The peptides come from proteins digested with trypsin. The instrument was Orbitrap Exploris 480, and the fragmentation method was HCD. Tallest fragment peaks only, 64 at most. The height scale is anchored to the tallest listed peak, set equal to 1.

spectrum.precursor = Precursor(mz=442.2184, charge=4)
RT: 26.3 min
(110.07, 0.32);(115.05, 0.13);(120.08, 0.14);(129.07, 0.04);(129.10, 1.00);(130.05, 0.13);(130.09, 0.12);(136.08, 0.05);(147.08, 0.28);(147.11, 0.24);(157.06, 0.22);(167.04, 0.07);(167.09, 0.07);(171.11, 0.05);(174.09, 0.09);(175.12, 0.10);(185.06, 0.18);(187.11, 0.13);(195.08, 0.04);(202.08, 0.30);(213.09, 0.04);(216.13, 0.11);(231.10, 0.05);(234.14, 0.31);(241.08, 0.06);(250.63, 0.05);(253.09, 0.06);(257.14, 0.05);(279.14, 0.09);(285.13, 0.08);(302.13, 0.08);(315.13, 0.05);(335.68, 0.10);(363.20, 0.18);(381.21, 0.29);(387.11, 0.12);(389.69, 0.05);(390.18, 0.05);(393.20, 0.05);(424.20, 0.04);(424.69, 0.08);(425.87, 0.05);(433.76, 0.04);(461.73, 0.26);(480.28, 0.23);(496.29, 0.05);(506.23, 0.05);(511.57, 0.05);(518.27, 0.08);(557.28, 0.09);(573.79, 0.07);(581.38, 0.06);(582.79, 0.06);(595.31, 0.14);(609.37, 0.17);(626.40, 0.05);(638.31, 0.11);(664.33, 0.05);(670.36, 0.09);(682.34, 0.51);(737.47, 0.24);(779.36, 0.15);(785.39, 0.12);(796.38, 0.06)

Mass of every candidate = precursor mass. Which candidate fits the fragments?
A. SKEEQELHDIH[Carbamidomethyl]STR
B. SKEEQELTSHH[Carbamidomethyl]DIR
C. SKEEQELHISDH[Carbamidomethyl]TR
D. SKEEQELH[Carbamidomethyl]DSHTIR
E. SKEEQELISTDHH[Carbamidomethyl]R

A

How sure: 0.90
Annotated peaks: 110.07 = imm. H | 175.12 = y1+ | 216.13 = b2+ | 279.14 = y4++ | 335.68 = y5++ | 363.20 = y3+ | 393.20 = y6++ | 461.73 = y7++ | 518.27 = y8++ | 557.28 = y4+ | 573.79 = y9-H2O++ | 582.79 = y9++ | 638.31 = y10-NH3++ | 670.36 = y5+ | 785.39 = y6+